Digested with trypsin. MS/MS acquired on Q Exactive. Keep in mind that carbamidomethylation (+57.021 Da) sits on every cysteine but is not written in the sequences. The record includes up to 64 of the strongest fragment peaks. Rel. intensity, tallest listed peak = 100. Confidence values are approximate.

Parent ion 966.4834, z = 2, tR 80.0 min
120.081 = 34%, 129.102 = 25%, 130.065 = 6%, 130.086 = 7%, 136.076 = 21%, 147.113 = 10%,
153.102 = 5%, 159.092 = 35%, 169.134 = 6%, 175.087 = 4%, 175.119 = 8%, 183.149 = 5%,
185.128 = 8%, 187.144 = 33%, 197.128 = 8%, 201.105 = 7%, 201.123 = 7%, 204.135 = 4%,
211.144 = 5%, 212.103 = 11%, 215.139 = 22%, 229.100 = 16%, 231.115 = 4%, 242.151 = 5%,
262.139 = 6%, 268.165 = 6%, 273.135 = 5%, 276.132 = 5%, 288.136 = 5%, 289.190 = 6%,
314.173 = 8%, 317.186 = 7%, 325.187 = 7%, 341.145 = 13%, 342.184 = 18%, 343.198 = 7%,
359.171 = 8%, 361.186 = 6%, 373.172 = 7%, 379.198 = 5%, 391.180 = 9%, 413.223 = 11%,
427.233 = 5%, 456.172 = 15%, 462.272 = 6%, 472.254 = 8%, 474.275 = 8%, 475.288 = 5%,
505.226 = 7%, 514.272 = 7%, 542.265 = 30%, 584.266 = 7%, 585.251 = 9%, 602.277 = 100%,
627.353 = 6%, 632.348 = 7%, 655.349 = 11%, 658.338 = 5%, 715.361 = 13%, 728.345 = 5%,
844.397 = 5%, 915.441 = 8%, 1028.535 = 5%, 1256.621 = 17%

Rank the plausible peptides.
TLAGFWPMLAEIPNEDK
Confidence: almost certain

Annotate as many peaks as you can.
120.081: immonium F | 129.102: y1-H2O | 130.086: y1-NH3 | 147.113: y1 | 159.092: immonium W | 183.149: internal-IP-CO | 185.128: internal-LA | 187.144: a2 | 197.128: b2-H2O | 201.105: internal-PM-CO | 211.144: internal-IP | 212.103: internal-PN | 215.139: b2 | 229.100: internal-PM | 242.151: internal-LAG | 262.139: y2 | 268.165: b3-H2O | 276.132: internal-AGF | 314.173: internal-LAE | 325.187: b4-H2O | 341.145: internal-PNE | 342.184: internal-PML | 343.198: b4 | 373.172: y3-H2O | 391.180: y3 | 413.223: internal-PMLA | 456.172: internal-PNED | 472.254: b5-H2O | 505.226: y4 | 542.265: internal-PMLAE | 584.266: y5-H2O | 585.251: y5-NH3 | 602.277: y5 | 655.349: internal-PMLAEI | 658.338: b6-H2O | 715.361: y6 | 844.397: y7 | 915.441: y8 | 1256.621: y11

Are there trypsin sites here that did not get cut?
The peptide contains none.

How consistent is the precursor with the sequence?
A theoretical m/z of 966.4822 puts the error at +1.2 ppm.

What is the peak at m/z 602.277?
The peak at m/z 602.277 comes from y5, that is, the last 5 residues (PNEDK), charge 1+.